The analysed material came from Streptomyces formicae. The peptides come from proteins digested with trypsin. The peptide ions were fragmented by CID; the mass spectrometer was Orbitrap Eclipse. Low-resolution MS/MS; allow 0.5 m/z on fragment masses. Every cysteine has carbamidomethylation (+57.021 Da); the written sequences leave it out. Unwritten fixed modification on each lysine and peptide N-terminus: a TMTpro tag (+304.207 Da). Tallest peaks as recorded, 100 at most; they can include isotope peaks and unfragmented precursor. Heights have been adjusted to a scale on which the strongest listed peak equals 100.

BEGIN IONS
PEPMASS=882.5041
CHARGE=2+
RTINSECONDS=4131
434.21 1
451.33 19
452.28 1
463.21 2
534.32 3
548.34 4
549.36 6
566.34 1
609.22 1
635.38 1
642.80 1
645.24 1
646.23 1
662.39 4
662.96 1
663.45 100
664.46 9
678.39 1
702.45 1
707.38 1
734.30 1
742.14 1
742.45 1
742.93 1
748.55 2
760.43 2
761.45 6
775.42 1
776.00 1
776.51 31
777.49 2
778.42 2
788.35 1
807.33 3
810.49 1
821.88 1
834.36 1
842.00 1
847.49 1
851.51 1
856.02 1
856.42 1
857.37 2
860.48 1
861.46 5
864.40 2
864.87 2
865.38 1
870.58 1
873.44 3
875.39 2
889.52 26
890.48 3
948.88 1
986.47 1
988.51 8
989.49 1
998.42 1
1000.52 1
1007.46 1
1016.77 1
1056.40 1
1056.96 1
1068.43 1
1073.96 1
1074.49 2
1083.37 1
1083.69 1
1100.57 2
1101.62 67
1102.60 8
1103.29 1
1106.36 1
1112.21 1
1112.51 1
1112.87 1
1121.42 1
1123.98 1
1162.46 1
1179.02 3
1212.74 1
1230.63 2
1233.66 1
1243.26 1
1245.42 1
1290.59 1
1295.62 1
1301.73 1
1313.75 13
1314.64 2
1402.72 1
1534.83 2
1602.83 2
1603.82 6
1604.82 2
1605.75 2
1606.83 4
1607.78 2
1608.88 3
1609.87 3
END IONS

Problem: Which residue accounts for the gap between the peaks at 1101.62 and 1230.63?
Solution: The two peaks differ by 129.01; this matches glutamate (E), residue mass 129.04.

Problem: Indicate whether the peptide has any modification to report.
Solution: No reportable modification.

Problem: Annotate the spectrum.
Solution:
mz,ion
451.33,y1
663.45,y3
988.51,y6
1101.62,y7
1230.63,y8
463.21,b2
534.32,b3
776.51,b5
889.52,b6
1313.75,b10
548.34,y2-H2O
549.36,y2-NH3
760.43,y4-H2O
761.45,y4-NH3
748.55,a5
861.46,a6
873.44,prec-H2O++
452.28,y1 isotope
664.46,y3 isotope
777.49,b5 isotope
890.48,b6 isotope
989.49,y6 isotope
1102.60,y7 isotope
1314.64,b10 isotope

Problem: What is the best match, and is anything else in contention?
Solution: GTAELLPDPDK, confident

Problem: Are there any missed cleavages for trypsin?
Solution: Zero missed sites.

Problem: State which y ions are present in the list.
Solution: y1, y3, y6, y7 and y8.

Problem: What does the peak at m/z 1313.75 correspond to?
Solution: For m/z 1313.75, the assignment is b10: the first 10 residues (GTAELLPDPD), charge 1+.

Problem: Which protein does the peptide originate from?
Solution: Putative oxidoreductase (KY5_6139, A0A291QI11), residues 84 to 94.